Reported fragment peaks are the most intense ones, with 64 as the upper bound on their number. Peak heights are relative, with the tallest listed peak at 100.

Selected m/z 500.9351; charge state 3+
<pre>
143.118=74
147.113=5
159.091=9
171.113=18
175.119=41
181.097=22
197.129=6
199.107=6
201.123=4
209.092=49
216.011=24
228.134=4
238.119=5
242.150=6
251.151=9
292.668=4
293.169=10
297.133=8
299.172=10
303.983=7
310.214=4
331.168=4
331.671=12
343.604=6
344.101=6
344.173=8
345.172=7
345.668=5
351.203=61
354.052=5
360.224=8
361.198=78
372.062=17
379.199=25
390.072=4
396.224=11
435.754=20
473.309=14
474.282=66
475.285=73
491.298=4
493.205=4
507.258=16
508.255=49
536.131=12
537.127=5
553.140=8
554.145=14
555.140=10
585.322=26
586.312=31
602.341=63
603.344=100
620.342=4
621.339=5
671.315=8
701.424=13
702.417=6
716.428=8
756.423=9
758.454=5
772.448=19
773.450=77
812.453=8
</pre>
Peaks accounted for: {"y1": 147.113, "y3": 360.224, "y4": 473.309, "y6": 701.424, "b2": 251.151, "b4": 508.255, "b5": 671.315, "y7-NH3": 812.453, "b3-H2O": 361.198}
Proposed peptides:
1. HLQEYQDLLNVK isolated at M+1, 0.90
Modified residues: none
Chemical formula: C67H106N18O21
Explained intensity: 15%
Observed mass: 1499.783 Da (M+1 peak)
Order not fixed by the main ion series: H1-L2, Q3-E4, D7-L8, N10-V11

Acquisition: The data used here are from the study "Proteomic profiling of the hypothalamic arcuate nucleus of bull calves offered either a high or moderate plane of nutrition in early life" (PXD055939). Sample from Bos taurus. The sample: material: hypothalamic arcuate nucleus. Digestion protease: trypsin. The measurements used Q Exactive HF as the mass spectrometer and HCD for fragmentation.